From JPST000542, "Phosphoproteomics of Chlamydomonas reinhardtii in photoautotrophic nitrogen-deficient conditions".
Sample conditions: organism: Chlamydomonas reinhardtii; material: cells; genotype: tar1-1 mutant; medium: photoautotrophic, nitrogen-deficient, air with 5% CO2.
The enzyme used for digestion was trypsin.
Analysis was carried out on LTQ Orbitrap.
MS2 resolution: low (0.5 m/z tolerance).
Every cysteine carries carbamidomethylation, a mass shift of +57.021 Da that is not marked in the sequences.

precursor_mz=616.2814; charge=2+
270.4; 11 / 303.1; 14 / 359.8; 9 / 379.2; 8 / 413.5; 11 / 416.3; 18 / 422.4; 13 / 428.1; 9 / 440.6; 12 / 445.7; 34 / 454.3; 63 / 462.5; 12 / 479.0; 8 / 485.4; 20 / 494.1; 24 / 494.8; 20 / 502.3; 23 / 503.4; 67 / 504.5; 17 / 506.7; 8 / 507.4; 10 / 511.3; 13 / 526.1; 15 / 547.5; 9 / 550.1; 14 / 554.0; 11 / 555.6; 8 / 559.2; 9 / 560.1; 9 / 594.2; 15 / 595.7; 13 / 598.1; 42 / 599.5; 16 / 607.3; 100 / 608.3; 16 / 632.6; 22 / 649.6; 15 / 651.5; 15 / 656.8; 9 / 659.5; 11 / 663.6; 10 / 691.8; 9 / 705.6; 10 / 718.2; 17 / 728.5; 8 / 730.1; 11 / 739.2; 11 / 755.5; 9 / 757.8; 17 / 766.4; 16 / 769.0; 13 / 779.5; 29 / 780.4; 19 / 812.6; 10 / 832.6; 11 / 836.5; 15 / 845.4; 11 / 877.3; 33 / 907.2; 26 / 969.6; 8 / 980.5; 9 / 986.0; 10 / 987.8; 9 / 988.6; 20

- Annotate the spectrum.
  303.1 (y2); 416.3 (y3); 877.3 (y6); 503.4 (y7++); 502.3 (b4); 779.5 (y6-H3PO4); 454.3 (y7-H3PO4++); 485.4 (y4-H3PO4 or b4-NH3); 607.3 (p-H2O++)

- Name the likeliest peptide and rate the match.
  LLQM(ox)M(ox)S(ph)LQR [secure, 99%]

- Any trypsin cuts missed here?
  No, none.

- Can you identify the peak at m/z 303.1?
  m/z 303.1, ion y2, the last 2 residues (QR), charge 1+.

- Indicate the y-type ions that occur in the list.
  y2, y3, y6 and y7.

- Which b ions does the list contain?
  b4.